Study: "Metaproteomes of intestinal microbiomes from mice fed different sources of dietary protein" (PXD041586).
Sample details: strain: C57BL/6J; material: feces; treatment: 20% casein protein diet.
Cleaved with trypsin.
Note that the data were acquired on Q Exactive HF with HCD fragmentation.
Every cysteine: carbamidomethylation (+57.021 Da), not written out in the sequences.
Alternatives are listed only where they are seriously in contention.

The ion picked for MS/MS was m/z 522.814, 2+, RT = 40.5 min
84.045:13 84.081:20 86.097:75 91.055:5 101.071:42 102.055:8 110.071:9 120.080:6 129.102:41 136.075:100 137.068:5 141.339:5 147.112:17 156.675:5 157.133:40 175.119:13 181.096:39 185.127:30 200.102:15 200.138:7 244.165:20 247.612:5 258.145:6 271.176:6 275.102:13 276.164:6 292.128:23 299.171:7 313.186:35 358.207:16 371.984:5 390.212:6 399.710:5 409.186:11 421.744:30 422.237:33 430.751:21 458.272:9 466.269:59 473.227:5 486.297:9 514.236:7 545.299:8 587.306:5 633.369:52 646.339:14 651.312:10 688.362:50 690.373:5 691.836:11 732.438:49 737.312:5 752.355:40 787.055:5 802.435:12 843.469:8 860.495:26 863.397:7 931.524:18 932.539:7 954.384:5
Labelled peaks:
84.045  imm Q-NH3
84.081  imm K-NH3
86.097  imm L/I
101.071  imm Q
120.080  imm F
129.102  y1-H2O
147.112  y1
157.133  a2
185.127  b2
200.102  int AQ
244.165  y2
299.171  int AQV
313.186  b3
358.207  y3
390.212  int FKN
422.237  y7-NH3^2
430.751  y7^2
466.269  y8^2
486.297  y4
633.369  y5
732.438  y6
843.469  y7-NH3
860.495  y7
931.524  y8
Likeliest peptide: IAQVFKNPK (0.99)
Formula: C49H81N13O12
Calculated mass: 1043.6128 Da
Intensity explained: 56%
Source protein: Chymotrypsinogen B (Ctrb1, Q9CR35)
Measured neutral mass: 1043.613 Da